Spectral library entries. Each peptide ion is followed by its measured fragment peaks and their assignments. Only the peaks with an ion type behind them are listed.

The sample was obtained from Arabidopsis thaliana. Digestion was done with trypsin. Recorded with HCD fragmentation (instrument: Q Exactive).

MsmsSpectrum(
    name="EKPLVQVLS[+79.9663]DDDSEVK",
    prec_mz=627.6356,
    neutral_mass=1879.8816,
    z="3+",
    peaks=[(183.149, 235, "PL-CO internal"), (200.140, 125, "VQ-CO internal"), (211.145, 252, "PL internal"), (228.134, 263, "VQ internal"), (240.134, 812, "b_2-H2O"), (246.181, 261, "y_2"), (258.145, 135, "b_2"), (310.213, 253, "PLV internal"), (339.203, 253, "b_6-H2O++"), (348.208, 104, "b_6++"), (357.215, 125, "y_3-H2O"), (397.742, 146, "b_7++"), (438.272, 170, "PLVQ internal"), (438.682, 122, "y_8-H3PO4++"), (450.272, 121, "b_4-H2O"), (462.256, 161, "y_4"), (495.224, 419, "y_9-H3PO4++"), (537.340, 157, "PLVQV internal"), (544.213, 230, "y_9++"), (544.761, 148, "y_10-H3PO4++"), (549.338, 299, "b_5-H2O"), (567.351, 127, "b_5"), (577.286, 161, "y_5"), (593.749, 116, "y_10++"), (594.978, 261, "parent-H3PO4+++"), (657.778, 150, "y_11++"), (677.397, 326, "b_6-H2O"), (692.309, 246, "y_6"), (695.409, 408, "b_6"), (763.391, 450, "y_14-H3PO4++"), (763.893, 474, "y_14-H3PO4++ iso1"), (776.467, 354, "b_7-H2O"), (794.479, 392, "b_7"), (807.336, 247, "y_7"), (812.380, 218, "y_14++"), (876.360, 625, "y_8-H3PO4"), (974.334, 604, "y_8"), (989.442, 1000, "y_9-H3PO4"), (1087.424, 186, "y_9"), (1088.519, 340, "y_10-H3PO4"), (1186.493, 113, "y_10")]
)
Probability: 0.99

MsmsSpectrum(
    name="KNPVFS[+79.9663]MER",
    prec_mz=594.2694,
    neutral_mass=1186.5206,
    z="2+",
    peaks=[(175.119, 83, "y_1"), (226.119, 247, "b_2-NH3"), (243.145, 236, "b_2"), (424.210, 98, "y_7-H3PO4++"), (435.202, 46, "y_3"), (473.198, 113, "y_7++"), (481.231, 78, "y_8-H3PO4++"), (530.220, 63, "y_8++"), (545.276, 1000, "parent-H3PO4++"), (585.756, 48, "parent-NH3++"), (602.198, 47, "y_4"), (651.292, 190, "y_5-H3PO4"), (749.271, 37, "y_5"), (750.359, 62, "y_6-H3PO4"), (847.413, 917, "y_7-H3PO4"), (945.389, 397, "y_7"), (961.455, 210, "y_8-H3PO4"), (1059.439, 61, "y_8")]
)
Probability: 0.99